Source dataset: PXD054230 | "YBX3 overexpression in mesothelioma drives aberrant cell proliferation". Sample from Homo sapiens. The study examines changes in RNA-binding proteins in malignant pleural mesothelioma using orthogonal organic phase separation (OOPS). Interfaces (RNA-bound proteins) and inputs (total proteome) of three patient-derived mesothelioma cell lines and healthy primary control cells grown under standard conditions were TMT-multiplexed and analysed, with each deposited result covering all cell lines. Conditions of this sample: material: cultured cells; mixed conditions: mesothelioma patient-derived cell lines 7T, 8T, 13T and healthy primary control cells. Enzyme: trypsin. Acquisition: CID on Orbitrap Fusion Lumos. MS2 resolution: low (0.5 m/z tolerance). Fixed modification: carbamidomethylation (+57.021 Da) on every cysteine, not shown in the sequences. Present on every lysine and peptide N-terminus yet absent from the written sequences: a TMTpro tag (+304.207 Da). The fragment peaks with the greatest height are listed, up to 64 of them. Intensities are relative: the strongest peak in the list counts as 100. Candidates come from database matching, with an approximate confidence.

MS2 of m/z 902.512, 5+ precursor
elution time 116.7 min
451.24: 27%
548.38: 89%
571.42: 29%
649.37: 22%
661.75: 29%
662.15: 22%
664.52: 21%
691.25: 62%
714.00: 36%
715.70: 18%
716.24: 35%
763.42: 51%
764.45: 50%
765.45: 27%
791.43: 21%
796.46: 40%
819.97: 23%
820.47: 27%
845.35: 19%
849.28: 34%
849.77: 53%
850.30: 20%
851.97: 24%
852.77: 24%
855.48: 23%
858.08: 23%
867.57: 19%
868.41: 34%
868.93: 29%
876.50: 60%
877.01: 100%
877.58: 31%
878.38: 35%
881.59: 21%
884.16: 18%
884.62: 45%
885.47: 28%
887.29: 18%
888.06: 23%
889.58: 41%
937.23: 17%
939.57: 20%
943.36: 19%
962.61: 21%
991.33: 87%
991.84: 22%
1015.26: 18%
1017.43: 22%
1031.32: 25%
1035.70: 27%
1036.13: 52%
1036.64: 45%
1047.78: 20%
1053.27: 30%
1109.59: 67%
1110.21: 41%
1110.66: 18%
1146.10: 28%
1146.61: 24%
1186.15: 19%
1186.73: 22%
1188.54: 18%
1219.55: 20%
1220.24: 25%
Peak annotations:
548.38 → y2
1109.59 → b14^2
1036.13 → b13^2
796.46 → y4
1146.10 → y18^2
451.24 → y1
819.97 → y12^2 or b12^2
649.37 → y3
1219.55 → y19^2
Leading candidate: NPILWNVADVVIKFPEEEAPSTVLSQNLFTPK (strong)
Mods: only the fixed ones
Chemical formula: C191[13C]21H334N42[15N]6O58
Monoisotopic mass: 4507.5188 Da
Bonds covered: 6 of 31
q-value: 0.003
Organism: Homo sapiens
Observed mass: 4507.524 Da
Order not shown by the fragments: N1-K13, P15-L28